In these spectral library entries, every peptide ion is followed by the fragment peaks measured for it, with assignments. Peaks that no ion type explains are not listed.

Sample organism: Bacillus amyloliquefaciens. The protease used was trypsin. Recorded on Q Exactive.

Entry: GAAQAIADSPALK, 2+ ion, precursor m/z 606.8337
101.07 <59> [a(2)]
129.07 <58> [b(2)]
129.10 <18> [y(1)-H2O]
147.11 <30> [y(1)]
200.10 <100> [b(3)]
260.20 <14> [y(2)]
271.14 <17> [AAQ internal]
311.14 <44> [b(4)-NH3]
428.29 <56> [y(4)]
498.28 <11> [y(10)-H2O++]
515.32 <52> [y(5)]
630.35 <22> [y(6)]
701.39 <97> [y(7)]
814.46 <71> [y(8)]
885.50 <71> [y(9)]
Assignment confidence: near certain

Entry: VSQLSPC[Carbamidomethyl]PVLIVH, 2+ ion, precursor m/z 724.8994
101.07 <100> [imm Q]
110.07 <14> [imm H]
133.04 <8> [imm C(cam)]
156.08 <51> [y(1)]
159.11 <9> [a(2)]
169.10 <8> [b(2)-H2O]
187.11 <13> [b(2)]
255.14 <29> [y(2)]
297.16 <54> [b(3)-H2O]
310.21 <22> [PVL internal]
311.17 <11> [SQL-H2O internal]
315.17 <31> [b(3)]
329.18 <23> [SQL internal]
357.16 <6> [C[Carbamidomethyl]PV internal]
368.23 <14> [y(3)]
400.26 <6> [a(4)]
423.30 <26> [PVLI internal]
428.25 <10> [b(4)]
454.21 <32> [PC[Carbamidomethyl]PV internal]
467.76 <10> [y(8)++]
470.25 <7> [C[Carbamidomethyl]PVL internal]
481.31 <13> [y(4)]
497.27 <6> [b(5)-H2O]
515.28 <7> [b(5)]
522.37 <16> [PVLIV internal]
567.30 <47> [PC[Carbamidomethyl]PVL internal]
677.43 <39> [y(6)]
680.38 <47> [PC[Carbamidomethyl]PVLI internal]
837.46 <7> [y(7)]
934.52 <68> [y(8)]
1021.55 <38> [y(9)]
1134.63 <13> [y(10)]
Assignment confidence: near certain

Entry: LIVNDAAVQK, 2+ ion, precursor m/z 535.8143
129.10 <18> [y(1)-H2O]
130.09 <5> [y(1)-NH3]
143.12 <38> [AV-CO internal]
147.11 <13> [y(1)]
171.11 <10> [AV internal]
199.18 <100> [a(2)]
214.12 <4> [VN internal]
227.18 <37> [b(2)]
228.13 <4> [VQ internal]
257.16 <9> [y(2)-H2O]
258.11 <6> [DAA internal]
258.14 <17> [y(2)-NH3]
275.17 <16> [y(2)]
301.11 <10> [NDA internal]
329.15 <6> [VND internal]
357.18 <4> [DAAV internal]
372.15 <20> [NDAA internal]
374.24 <15> [y(3)]
400.18 <5> [VNDA internal]
445.28 <12> [y(4)]
516.32 <14> [y(5)]
631.34 <13> [y(6)]
728.35 <6> [y(7)-NH3]
745.38 <31> [y(7)]
827.42 <4> [y(8)-NH3]
844.45 <51> [y(8)]
957.54 <6> [y(9)]
Assignment confidence: near certain

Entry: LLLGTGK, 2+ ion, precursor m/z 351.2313
129.10 <45> [y(1)-H2O]
130.09 <19> [y(1)-NH3]
147.11 <20> [y(1)]
186.12 <8> [y(2)-H2O]
187.11 <11> [y(2)-NH3]
199.18 <100> [a(2)]
204.13 <43> [y(2)]
227.17 <12> [b(2)]
305.18 <37> [y(3)]
362.20 <51> [y(4)]
475.29 <69> [y(5)]
588.37 <12> [y(6)]
Assignment confidence: near certain

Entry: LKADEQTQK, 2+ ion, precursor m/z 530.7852
101.07 <3> [imm Q]
101.11 <1> [imm K]
129.10 <100> [y(1)-H2O]
130.09 <4> [y(1)-NH3]
147.11 <6> [y(1)]
187.07 <1> [AD internal]
212.10 <1> [QT-H2O internal]
225.16 <2> [b(2)-NH3]
230.11 <3> [QT internal]
240.10 <1> [EQ-H2O internal]
242.19 <6> [b(2)]
257.16 <3> [y(2)-H2O]
258.11 <2> [EQ internal]
258.14 <5> [y(2)-NH3]
275.17 <4> [y(2)]
313.22 <2> [b(3)]
373.14 <1> [DEQ internal]
376.22 <7> [y(3)]
465.73 <4> [y(8)-NH3++]
474.24 <16> [y(8)++]
486.27 <1> [y(4)-H2O]
487.26 <2> [y(4)-NH3]
504.28 <3> [y(4)]
522.28 <1> [precursor-NH3++]
615.31 <1> [y(5)-H2O]
633.32 <8> [y(5)]
748.35 <9> [y(6)]
801.37 <4> [y(7)-H2O]
819.38 <53> [y(7)]
947.48 <4> [y(8)]
Assignment confidence: near certain